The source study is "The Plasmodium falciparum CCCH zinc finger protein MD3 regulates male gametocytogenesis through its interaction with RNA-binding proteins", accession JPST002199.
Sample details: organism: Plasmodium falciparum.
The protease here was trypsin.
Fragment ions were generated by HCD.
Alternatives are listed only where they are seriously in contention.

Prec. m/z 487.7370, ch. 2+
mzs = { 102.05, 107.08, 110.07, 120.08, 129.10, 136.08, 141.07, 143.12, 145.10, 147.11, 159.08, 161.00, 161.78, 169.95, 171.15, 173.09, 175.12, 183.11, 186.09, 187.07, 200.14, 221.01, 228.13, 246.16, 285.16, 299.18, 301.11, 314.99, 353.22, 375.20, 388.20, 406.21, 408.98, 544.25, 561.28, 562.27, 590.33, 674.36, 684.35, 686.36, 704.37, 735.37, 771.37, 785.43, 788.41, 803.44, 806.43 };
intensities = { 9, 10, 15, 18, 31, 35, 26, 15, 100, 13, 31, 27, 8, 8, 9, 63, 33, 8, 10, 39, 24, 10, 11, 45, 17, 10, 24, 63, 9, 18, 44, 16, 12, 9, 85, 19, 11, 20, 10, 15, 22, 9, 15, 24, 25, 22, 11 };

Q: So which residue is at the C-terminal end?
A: Arginine, i.e. R.

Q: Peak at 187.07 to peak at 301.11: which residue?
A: Delta = 114.04; match: asparagine (N) (residue mass 114.04).

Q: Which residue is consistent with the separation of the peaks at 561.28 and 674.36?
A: It works out to 113.08, which fits leucine or isoleucine (L/I) (residue mass 113.08).

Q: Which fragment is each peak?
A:
- 175.12: y1
- 246.16: y2
- 375.20: y3
- 561.28: y4
- 674.36: y5
- 788.41: y6
- 187.07: b2
- 301.11: b3
- 544.25: y4-NH3
- 771.37: y6-NH3
- 159.08: a2
- 102.05: immonium E

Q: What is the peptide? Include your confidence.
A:
1) GENIWEAR | 0.99

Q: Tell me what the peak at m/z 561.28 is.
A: Peak m/z 561.28 -> y4: the last 4 residues (WEAR), charge 1+.